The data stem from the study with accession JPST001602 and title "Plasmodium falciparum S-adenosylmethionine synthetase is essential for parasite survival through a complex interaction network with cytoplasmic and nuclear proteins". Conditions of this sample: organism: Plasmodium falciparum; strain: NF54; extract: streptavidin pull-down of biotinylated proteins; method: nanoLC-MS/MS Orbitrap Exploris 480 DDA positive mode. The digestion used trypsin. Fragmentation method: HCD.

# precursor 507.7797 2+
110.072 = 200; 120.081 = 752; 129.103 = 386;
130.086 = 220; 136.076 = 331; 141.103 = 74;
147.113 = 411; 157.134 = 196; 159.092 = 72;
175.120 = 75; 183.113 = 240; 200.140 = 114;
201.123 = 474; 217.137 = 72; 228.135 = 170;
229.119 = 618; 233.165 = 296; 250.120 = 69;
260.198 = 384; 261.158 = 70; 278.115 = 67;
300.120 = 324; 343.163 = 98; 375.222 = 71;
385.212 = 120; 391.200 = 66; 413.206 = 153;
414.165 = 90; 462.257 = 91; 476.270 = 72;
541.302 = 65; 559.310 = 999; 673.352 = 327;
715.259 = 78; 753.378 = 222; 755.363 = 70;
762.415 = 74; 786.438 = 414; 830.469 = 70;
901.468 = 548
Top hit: IDLNPSDIK (99%)
Modifications: none | Monoisotopic mass: 1013.5393 Da | Precursor mass error: +5.4 ppm | Explained intensity: 66% | Bonds covered: 8 of 8 | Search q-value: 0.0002 | Measured neutral mass: 1013.545 Da | Residues the ladder does not order: none
Matched peaks:
- y1, 147.113
- y2, 260.198
- y3, 375.222
- y4, 462.257
- y5, 559.310
- y6, 673.352
- y7, 786.438
- y8, 901.468
- b2, 229.119
- b7, 755.363
- y1-H2O, 129.103
- y1-NH3, 130.086
- y5-H2O, 541.302
- y7-NH3^2, 385.212
- a2, 201.123
- internal LN-CO, 200.140
- internal LN, 228.135
- internal PSD, 300.120
- internal DLN, 343.163
- internal PSDI, 413.206
- internal NPSD, 414.165